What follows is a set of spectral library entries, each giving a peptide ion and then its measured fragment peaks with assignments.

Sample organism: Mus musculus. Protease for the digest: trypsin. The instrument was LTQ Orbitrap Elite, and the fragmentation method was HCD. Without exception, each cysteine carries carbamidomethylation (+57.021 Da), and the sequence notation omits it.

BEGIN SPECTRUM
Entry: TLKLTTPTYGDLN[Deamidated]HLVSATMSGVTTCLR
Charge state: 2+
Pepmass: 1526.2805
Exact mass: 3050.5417
129.102 43
169.581 36
169.599 13
169.637 45
169.655 16
169.693 19
175.119 20 "y1+"
178.276 54
178.297 54
228.135 9
343.233 10 "b3+"
426.273 15
438.308 14 "b4-H2O+"
444.281 16 "int(KLTT)"
456.319 26 "b4+"
557.362 16 "b5+"
622.396 13
640.403 23 "b6-H2O+"
650.330 28 "y5+"
658.415 48 "b6+"
749.388 12 "y6+"
806.422 15 "y7+"
893.451 25 "y8+"
1024.491 15 "y9+"
1125.526 24 "y10+"
1126.545 24
1188.577 11 "y22-H2O++"
1191.625 26 "b11+"
1196.577 15 "y11+"
1197.095 16
1197.578 100 "y22++"
1248.105 24 "y23++"
1283.600 46 "y12+"
1284.607 60 "y12+ isotope"
1298.629 27 "y24++"
1352.658 11
1355.170 40 "y25++"
1382.663 27 "y13+"
1383.671 29 "y13+ isotope"
1419.222 42 "y26++"
1420.201 16
1420.681 9
1476.796 12
1495.753 38 "y14+"
1500.780 12
1504.261 54
1508.280 24
1509.723 12
1517.278 85 "precursor-H2O++"
1520.792 11
1556.837 20
1585.801 12
1586.794 13
1631.842 11
1632.815 20 "y15+"
1633.823 28 "y15+ isotope"
1668.891 17
1747.838 18 "y16+"
1767.970 11
1768.972 25 "b16+"
1769.945 19
1859.936 13
1860.953 24 "y17+"
1975.992 10 "y18+"
END SPECTRUM
Confidence: very likely, 95%